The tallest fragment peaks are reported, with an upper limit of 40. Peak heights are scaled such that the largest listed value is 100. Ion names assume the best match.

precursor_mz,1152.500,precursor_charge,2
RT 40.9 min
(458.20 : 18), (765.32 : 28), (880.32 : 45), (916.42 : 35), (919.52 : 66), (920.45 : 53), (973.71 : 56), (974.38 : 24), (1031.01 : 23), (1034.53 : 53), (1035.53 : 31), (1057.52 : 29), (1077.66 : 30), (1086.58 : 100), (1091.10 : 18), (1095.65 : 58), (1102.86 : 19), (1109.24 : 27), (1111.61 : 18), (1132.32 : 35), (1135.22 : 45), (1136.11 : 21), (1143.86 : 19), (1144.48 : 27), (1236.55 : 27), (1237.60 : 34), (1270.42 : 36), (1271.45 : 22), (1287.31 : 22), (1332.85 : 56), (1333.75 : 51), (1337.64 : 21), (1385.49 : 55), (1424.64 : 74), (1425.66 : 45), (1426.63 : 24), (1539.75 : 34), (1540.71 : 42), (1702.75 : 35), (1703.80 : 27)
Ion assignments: {"458.20": "y4", "919.52": "y8", "1034.53": "y9", "1236.55": "y11", "1337.64": "y12", "1424.64": "y13", "1539.75": "y14", "1702.75": "y15", "916.42": "y16^2", "973.71": "y17^2", "1031.01": "y18^2", "765.32": "b6", "880.32": "b7", "1270.42": "b11", "1385.49": "b12", "1144.48": "parent-17^2", "1035.53": "y9 isotope", "1271.45": "b11 isotope", "1425.66": "y13 isotope", "1703.80": "y15 isotope"}
Candidate peptides: {"DQDDKYDSTSDDSNFLSVPR": "confident"}
Formula: C95H142N26O41; Share of listed intensity explained: 51%; Bonds covered: 11 of 19; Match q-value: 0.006; Protein: Isthmin-1 (Ism1, A2ATD1); Position in protein: 165-184; Species: Mus musculus; Measured neutral mass: 2302.985 Da; Peptide ends: one end was not made by the enzyme; Residues whose order the peaks leave open: D1-Q2, S10-D11, S13-L16, S17-R20

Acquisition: organism=Mus musculus. Conditions of this sample: material: purified recombinant protein (ISM1-His); genotype: recombinant His-tagged Ism1; method: LC-MS, 6220 time-of-flight. Peptides were produced with trypsin as the protease. These are CID spectra. The fragment scans are low resolution (about ±0.5 m/z).